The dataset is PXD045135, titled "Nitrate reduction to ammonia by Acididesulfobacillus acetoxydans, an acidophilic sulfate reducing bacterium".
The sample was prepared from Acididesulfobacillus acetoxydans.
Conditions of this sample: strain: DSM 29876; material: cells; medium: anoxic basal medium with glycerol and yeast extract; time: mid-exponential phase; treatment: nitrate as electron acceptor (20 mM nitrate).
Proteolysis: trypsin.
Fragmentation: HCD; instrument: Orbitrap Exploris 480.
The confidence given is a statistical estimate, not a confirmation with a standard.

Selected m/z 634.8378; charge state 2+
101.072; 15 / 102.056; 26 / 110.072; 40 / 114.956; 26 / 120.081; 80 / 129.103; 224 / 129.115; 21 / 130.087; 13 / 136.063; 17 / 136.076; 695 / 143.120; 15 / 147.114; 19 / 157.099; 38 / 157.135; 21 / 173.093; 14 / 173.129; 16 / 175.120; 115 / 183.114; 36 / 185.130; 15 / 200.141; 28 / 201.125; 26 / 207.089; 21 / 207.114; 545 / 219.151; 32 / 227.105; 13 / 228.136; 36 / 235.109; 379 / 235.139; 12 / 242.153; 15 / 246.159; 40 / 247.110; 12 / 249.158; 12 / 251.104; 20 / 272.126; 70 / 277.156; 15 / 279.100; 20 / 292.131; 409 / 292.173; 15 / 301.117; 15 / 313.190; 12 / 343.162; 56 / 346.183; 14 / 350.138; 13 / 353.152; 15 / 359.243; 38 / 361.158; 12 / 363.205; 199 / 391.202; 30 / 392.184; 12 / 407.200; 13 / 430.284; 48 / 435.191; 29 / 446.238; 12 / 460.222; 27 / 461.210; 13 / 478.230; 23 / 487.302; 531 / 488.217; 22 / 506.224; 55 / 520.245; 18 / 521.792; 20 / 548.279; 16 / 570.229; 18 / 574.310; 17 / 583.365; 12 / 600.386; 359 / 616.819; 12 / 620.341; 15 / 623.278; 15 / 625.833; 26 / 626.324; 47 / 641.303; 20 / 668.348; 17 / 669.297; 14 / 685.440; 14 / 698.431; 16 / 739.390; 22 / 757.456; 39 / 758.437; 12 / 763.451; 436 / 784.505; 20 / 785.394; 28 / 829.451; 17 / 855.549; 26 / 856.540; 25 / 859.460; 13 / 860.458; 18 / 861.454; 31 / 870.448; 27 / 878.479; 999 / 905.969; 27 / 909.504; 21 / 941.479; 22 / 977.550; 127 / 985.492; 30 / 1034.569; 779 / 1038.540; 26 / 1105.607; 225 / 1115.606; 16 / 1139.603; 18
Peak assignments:
- 878.479: y8
- 1034.569: y10
- 136.076: Imm-Y
- 207.114: a2
- 487.302: y5
- 763.451: y7
- 292.131: b3
- 235.109: b2
- 600.386: y6
- 1105.607: y11
- 129.103: internal-GV-28
- 363.205: a4
- 977.550: y9
- 175.120: y1
- 272.126: internal-GVD
- 343.162: internal-AGVD
- 506.224: b5
- 430.284: y4
- 626.324: prec-17(2+)
- 246.159: y2
- 359.243: y3
- 157.099: internal-GV
- 228.136: internal-AGV
- 861.454: y8-17
- 391.202: b4
- 435.191: internal-GVDY
- 625.833: prec-18(2+)
- 478.230: a5
- 488.217: b5-18
- 129.115: Imm-R
- 157.135: internal-AL-28
- 251.104: internal-DY-28
- 279.100: internal-DY
- 242.153: internal-IGA
- 185.130: internal-AL
- 277.156: internal-YI
- 669.297: b6
- 583.365: y6-17
- 392.184: internal-DYI
- 313.190: internal-GALA
Call: YAGVDYIGALAR
Confidence in the match: secure
Elemental formula: C58H89N15O17; Calculated mass: 1267.6561 Da; Precursor error: +3.9 ppm; Cleavages seen: 11 of 11; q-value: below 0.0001; Protein: D-tagatose-1,6-bisphosphate aldolase subunit GatY (DEACI_0378, A0A8S0WVP0); Location: 56-67; Species: Acididesulfobacillus acetoxydans; Measured neutral mass: 1267.661 Da; Order taken from the database: none